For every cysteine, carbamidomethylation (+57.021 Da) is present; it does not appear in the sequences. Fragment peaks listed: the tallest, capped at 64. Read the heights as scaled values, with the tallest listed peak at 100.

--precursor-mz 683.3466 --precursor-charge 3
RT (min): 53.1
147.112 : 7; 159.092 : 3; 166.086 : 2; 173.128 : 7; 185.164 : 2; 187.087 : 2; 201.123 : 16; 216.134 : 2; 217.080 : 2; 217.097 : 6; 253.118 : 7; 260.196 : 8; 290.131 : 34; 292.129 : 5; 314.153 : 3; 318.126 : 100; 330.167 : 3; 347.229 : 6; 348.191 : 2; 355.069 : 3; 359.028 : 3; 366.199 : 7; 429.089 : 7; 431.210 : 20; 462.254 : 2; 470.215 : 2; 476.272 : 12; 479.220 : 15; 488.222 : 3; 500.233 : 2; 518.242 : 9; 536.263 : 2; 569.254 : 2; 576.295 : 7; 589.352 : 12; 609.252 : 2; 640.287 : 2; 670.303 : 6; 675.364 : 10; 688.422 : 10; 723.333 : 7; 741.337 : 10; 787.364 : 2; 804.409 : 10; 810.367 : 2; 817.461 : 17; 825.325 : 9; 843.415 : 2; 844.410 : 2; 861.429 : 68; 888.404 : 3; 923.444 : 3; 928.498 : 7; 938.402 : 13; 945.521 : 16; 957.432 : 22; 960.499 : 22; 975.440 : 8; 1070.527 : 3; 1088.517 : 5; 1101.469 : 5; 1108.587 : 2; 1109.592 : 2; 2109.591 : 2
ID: TPDGVEAAFSLVGEVNDTVK
Certainty: 99%
Other contenders: none found
Modifications: none; Formula: C89H142N22O33; Backbone bonds with an ion: 12 of 19; Neutral mass: 2047.018 Da; Residues the ladder does not order: T1-A7, T18-V19
Fragment matches: 861.43 = y8 | 957.43 = b10-H2O | 960.50 = y9 | 675.36 = y6 | 741.34 = b8 | 804.41 = y7 | 975.44 = b10 | 576.30 = y5 | 147.11 = y1 | 723.33 = b8-H2O | 670.30 = b7 | 347.23 = y3 | 1088.52 = b11 | 888.40 = b9 | 844.41 = y8-NH3 | 348.19 = internal-FSL | 569.25 = internal-PDGVEA | 843.42 = y8-H2O | 462.25 = y4

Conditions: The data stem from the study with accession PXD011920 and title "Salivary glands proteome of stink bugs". The proteins underwent trypsin digestion. What were the spectra measured on? Q Exactive Plus.